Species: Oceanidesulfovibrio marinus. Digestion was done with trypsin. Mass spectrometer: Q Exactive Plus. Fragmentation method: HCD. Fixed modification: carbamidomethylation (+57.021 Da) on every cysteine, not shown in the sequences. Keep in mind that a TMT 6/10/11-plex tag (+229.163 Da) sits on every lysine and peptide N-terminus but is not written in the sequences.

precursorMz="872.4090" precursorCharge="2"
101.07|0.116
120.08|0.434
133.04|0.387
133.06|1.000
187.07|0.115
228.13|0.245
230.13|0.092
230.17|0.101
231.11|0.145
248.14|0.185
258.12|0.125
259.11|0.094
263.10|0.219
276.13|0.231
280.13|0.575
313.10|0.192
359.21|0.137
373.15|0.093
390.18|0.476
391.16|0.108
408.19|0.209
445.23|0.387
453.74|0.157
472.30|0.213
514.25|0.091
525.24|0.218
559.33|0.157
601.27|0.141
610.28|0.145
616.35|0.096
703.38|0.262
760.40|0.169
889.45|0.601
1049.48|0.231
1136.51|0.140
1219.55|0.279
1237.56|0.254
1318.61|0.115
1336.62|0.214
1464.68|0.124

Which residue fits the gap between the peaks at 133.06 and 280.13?
Gap 147.07: phenylalanine (F), residue mass 147.07.

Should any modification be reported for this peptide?
Negative.

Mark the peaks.
133.06 y1; 280.13 y2; 408.19 y3; 359.21 b1; 472.30 b2; 559.33 b3; 616.35 b4; 703.38 b5; 760.40 b6; 889.45 b7; 1049.48 b8; 1136.51 b9; 1237.56 b10; 1336.62 b11; 1464.68 b12; 263.10 y2-NH3; 390.18 y3-H2O; 391.16 y3-NH3; 1219.55 b10-H2O; 1318.61 b11-H2O; 187.07 internal GE; 228.13 internal VQ; 248.14 internal QF-CO; 276.13 internal QF; 101.07 imm(Q); 120.08 imm(F); 133.04 imm(C(cam)); 230.17 intact tag

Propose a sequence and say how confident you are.
EISGSGECSTVQFN [0.99]

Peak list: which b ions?
b1, b2, b3, b4, b5, b6, b7, b8, b9, b10, b11 and b12.

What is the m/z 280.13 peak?
The peak at m/z 280.13 is y2: the last 2 residues (FN), charge 1+.